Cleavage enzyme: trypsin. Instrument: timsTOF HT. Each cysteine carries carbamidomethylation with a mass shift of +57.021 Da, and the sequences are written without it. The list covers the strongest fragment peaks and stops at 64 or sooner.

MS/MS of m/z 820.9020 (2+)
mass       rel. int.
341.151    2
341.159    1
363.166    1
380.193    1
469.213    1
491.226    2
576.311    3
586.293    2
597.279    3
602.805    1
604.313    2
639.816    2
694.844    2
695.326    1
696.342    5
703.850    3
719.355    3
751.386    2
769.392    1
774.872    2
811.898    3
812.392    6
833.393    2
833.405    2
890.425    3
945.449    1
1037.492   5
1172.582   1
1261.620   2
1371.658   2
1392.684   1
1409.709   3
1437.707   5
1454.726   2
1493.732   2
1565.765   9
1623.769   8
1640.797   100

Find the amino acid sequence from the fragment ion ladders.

Neutral precursor mass: 1639.789 Da, from m/z 820.9020 at charge 2+.

y series, reading in from the C-terminus, initial value water plus a proton (19.018):
y ion 341.159: +322.141 = an open gap
y ion 469.213: +128.054 = Q
y ion 597.279: +128.066 = Q
y ion 696.342: +99.063 = V
y ion 833.405: +137.063 = H
y ion 890.425: +57.020 = G
y ion 1037.492: +147.067 = F
y ion 1493.732: +456.240 = an open gap
The whole peptide (MH+) lies 147.06 above the last y ion, matching F

b ladder (N-terminus first), start = proton (1.007):
b ion 363.166: +362.159 = an open gap
b ion 491.226: +128.060 = Q
b ion 604.313: +113.087 = L/I
b ion 751.386: +147.073 = F
b ion 945.449: +194.063 = tentatively G + H, order unknown
b ion 1172.582: +227.133 = tentatively A + R, or L/I + N, or Q + V, order unknown
b ion 1437.707: +265.125 = tentatively H + Q, order unknown
b ion 1565.765: +128.058 = Q
Whole peptide (MH+, less water) minus the last b ion: 57.02 = G

From b 363.166, y 1493.732 and the neutral mass: 215.09 = tentatively N + T, or Q + S, order unknown
From b 1437.707, y 341.159 and the neutral mass: 137.06 = H

Result: F{215.09}QLFGHVQQHQG, incomplete where a mass is shown. Mass does not tell L from I, so L stands for either.

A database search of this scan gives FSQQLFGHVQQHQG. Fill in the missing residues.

215.09 = SQ (calculated 215.091)
Its calculated mass is 1639.786 Da, and the precursor gives 1639.789.

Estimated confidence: near certain, 99%
Peaks accounted for: parent (1640.80), b13 (1565.77), parent-NH3++ (812.39), y9 (1037.49), b12 (1437.71), y6 (696.34), a12 (1409.71), y8 (890.43), y12++ (703.85), a5 (576.31), b12++ (719.36), y5 (597.28), parent-H2O++ (811.90), y13 (1493.73), y11++ (639.82), b5 (604.31), b13-NH3++ (774.87), b4 (491.23), b6 (751.39), y11-NH3 (1261.62), b5-H2O (586.29), y7 (833.41), y3 (341.16), b8 (945.45), y4 (469.21), b10 (1172.58), y12-NH3++ (695.33), b3 (363.17)